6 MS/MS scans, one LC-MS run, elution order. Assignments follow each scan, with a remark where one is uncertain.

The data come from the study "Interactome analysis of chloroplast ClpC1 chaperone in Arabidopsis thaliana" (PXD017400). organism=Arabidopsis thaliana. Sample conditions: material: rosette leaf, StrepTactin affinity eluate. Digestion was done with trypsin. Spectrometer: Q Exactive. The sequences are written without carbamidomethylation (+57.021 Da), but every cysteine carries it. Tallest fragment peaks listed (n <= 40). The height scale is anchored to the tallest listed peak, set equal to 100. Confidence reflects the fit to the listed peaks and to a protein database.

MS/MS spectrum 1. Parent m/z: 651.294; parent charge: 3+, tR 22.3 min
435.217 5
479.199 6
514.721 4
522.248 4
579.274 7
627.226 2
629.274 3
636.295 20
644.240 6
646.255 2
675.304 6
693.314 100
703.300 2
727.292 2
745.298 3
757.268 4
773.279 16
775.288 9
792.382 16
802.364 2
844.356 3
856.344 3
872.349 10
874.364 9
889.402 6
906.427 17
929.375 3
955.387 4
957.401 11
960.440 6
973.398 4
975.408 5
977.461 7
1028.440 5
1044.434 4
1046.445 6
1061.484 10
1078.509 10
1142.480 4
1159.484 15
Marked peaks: 435.22 -> y4; 522.25 -> y5 +S; 579.27 -> y6 +G; 636.30 -> y7 +G; 693.31 -> y8 +G; 792.38 -> y9 +V; 906.43 -> y10 +N; 977.46 -> y11 +A; 1078.51 -> y12 +T; 646.26 -> b6; 775.29 -> b7 +E; 874.36 -> b8 +V; 975.41 -> b9 +T; 1046.45 -> b10 +A; 675.30 -> y8-18; 889.40 -> y10-17; 960.44 -> y11-17; 1061.48 -> y12-17; 856.34 -> b8-18; 957.40 -> b9-18; 1028.44 -> b10-18; 1142.48 -> b11-18
Call: MVGENN[+0.9840]EVTANVGGGSSSNK 55% or MVGEN[+0.9840]NEVTANVGGGSSSNK 40%

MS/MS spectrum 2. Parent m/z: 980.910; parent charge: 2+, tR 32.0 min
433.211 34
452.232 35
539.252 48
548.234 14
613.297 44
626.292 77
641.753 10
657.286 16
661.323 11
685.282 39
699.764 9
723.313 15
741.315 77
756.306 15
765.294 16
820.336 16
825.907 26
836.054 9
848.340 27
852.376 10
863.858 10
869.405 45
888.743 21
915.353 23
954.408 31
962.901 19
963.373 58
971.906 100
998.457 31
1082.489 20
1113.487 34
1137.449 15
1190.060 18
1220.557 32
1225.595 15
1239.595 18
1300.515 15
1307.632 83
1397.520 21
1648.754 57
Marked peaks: 452.23 -> y3 +YNR; 539.25 -> y4 +S; 626.29 -> y5 +S; 741.32 -> y6 +D; 869.41 -> y7 +K; 998.46 -> y8 +E; 1137.45 -> y9 +D[+23.9581]; 1300.52 -> y10 +Y; 433.21 -> b4; 661.32 -> b6 +LD; 963.37 -> b8 +YD[+23.9581]; 723.31 -> y6-18; 852.38 -> y7-17; 641.75 -> y10-18^2+; 1397.52 -> y11-18; 699.76 -> y11-17^2+; 756.31 -> y12-17^2+; 915.35 -> y15-18^2+; 971.91 -> precursor-18^2+
Call: IGFDLDYDEKDSSYNR and an aluminium ion in place of three protons (+23.958 Da), position not fixed by the fragments 90%

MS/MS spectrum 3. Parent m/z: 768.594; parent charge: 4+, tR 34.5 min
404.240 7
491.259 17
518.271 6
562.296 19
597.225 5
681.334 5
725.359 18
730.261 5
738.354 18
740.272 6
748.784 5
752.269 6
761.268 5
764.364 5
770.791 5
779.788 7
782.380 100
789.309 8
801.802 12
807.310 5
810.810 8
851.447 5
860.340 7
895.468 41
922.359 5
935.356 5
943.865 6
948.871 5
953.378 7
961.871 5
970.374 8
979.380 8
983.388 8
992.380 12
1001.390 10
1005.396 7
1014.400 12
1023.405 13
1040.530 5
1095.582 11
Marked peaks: none made
Call: no peptide assigned

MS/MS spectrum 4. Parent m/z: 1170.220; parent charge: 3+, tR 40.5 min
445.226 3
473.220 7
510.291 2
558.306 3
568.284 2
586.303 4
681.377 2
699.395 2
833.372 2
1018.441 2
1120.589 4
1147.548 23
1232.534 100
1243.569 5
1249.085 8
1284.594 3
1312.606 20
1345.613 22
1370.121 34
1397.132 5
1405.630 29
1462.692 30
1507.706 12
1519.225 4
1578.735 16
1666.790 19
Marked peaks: 833.37 -> y8; 1232.53 -> y12; 1345.61 -> y13 +I; 1666.79 -> y16 +AHL; 1147.55 -> y23^2+; 1312.61 -> y27^2+; 473.22 -> b6; 586.30 -> b7 +I; 699.40 -> b8 +L; 1578.74 -> y15-17; 568.28 -> b7-18; 681.38 -> b8-18; 1507.71 -> b33-18^2+; 445.23 -> a6; 558.31 -> a7
Call: AGGVGMILANGASN[+0.9840]GEGLVGDAHLIPACAVGSNEGDR at M+1 85% or AGGVGMILAN[+0.9840]GASNGEGLVGDAHLIPACAVGSNEGDR at M+1 5%
Formula: C144H235N45O53S2; Calculated mass: 3506.6518 Da

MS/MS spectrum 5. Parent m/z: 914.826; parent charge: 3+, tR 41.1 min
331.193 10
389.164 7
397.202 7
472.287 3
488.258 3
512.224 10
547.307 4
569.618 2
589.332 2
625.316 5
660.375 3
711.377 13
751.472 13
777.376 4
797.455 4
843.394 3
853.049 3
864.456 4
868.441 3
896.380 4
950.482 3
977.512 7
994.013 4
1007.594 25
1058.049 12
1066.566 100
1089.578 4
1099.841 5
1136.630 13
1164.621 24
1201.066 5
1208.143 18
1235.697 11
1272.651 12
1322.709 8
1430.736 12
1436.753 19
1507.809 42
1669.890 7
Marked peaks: 547.31 -> y5; 797.46 -> y7 +HI; 1007.59 -> y9 +PL; 1136.63 -> y10 +E; 1235.70 -> y11 +V; 1322.71 -> y12 +S; 1436.75 -> y13 +N; 1507.81 -> y14 +A; 1066.57 -> y20^2+; 1164.62 -> y22^2+ +PV; 1208.14 -> y23^2+ +S; 1058.05 -> y20-17^2+; 397.20 -> b4-18; 1089.58 -> b21-18^2+; 625.32 -> internal PADIDI
Call: EVVSPVPADIDIANSVEPLHISEIAK 90%
Formula: C122H200N30O41; Calculated mass: 2741.4487 Da

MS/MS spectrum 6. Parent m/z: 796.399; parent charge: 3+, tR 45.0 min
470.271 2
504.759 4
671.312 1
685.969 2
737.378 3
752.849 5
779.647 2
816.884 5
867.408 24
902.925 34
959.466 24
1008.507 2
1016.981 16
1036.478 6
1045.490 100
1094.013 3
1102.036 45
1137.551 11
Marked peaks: 737.38 -> y6; 1008.51 -> y8 +RD; 504.76 -> y8^2+; 752.85 -> y12^2+; 816.88 -> y13^2+ +Q; 867.41 -> y14^2+ +T; 902.93 -> y15^2+ +A; 959.47 -> y16^2+ +L; 1016.98 -> y17^2+ +D; 1045.49 -> y18^2+ +G; 1102.04 -> y19^2+ +I; 1137.55 -> y20^2+ +A; 1036.48 -> y18-18^2+
Call: LAIGDLATQYFADRDIFCAGR[+14.0157] 40% or LAIGDLATQYFADR[+14.0157]DIFCAGR 35% or LAIGDLATQYFADRD[+14.0157]IFCAGR 10%